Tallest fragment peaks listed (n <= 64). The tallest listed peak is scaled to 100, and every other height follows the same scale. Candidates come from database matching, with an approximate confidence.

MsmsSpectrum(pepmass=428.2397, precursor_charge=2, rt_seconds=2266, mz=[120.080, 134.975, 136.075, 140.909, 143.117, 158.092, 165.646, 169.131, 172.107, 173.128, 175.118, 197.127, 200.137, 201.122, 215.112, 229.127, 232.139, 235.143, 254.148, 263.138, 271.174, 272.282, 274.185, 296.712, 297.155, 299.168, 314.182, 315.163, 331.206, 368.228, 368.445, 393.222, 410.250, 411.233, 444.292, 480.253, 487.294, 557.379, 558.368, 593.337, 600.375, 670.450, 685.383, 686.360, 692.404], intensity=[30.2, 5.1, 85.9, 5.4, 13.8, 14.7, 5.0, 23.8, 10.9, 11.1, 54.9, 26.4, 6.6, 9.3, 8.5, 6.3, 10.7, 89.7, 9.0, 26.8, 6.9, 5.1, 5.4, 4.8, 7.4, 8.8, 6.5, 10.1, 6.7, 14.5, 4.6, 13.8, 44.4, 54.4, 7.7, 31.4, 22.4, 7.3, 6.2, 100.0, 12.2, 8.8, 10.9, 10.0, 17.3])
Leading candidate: YVLSFAR (99%)
Mods: none
Chemical formula: C41H62N10O10
Precursor mass error: -0.2 ppm
Share of listed intensity explained: 56%
Taxon: Caenorhabditis elegans
Precursor neutral mass: 854.465 Da
Stretches of unproven order: F5-A6
Ions assigned: immonium F = 120.080, immonium Y = 136.075, y1-NH3 = 158.092, int. LS-CO = 173.128, y1 = 175.118, int. LS = 201.122, y2-NH3 = 229.127, a2 = 235.143, b2 = 263.138, y3 = 393.222, y4 = 480.253, y5 = 593.337, y6 = 692.404

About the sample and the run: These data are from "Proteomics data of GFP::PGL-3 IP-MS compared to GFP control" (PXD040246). Taxonomy: Caenorhabditis elegans. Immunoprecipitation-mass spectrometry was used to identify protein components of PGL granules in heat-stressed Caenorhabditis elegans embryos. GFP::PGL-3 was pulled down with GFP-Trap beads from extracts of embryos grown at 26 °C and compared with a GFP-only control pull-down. Sample details: material: embryos; treatment: heat stress (26 °C); extract: GFP-Trap immunoprecipitation. The digestion used trypsin. Spectra were acquired by HCD fragmentation; the instrument was Orbitrap Exploris 480.